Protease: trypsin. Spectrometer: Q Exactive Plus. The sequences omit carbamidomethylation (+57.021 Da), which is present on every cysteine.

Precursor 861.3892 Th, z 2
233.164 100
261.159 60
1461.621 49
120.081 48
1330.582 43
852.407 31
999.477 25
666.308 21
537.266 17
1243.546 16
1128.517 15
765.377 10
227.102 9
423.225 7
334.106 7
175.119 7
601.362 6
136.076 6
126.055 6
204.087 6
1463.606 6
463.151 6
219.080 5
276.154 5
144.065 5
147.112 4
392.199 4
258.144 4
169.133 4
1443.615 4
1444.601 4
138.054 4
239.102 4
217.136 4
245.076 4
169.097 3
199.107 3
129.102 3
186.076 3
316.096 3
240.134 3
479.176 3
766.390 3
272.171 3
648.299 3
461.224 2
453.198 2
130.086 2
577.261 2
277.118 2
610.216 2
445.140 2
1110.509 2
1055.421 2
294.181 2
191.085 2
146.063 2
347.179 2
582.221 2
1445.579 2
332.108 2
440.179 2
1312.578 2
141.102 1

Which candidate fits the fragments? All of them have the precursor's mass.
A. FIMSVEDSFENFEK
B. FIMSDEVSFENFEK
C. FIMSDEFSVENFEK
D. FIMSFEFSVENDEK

FIMSDEFSVENFEK, listed as C. Series b and y, matched ions: 10 for A, 12 for B, 14 for C and 7 for D.

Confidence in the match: secure, 99%
Ions assigned: 147.11 y1 | 276.15 y2 | 423.23 y3 | 537.27 y4 | 666.31 y5 | 765.38 y6 | 852.41 y7 | 999.48 y8 | 1128.52 y9 | 1243.55 y10 | 1330.58 y11 | 1461.62 y12 | 261.16 b2 | 392.20 b3 | 129.10 y1-H2O | 130.09 y1-NH3 | 258.14 y2-H2O | 648.30 y5-H2O | 1110.51 y9-H2O | 1312.58 y11-H2O | 1443.62 y12-H2O | 1444.60 y12-NH3 | 461.22 b4-H2O | 233.16 a2 | 191.09 int(MS-CO) | 219.08 int(MS) | 245.08 int(DE) | 277.12 int(EF) | 316.10 int(MSD-H2O) | 332.11 int(SDE) | 334.11 int(MSD) | 463.15 int(MSDE) | 479.18 int(SDEF) | 120.08 imm(F)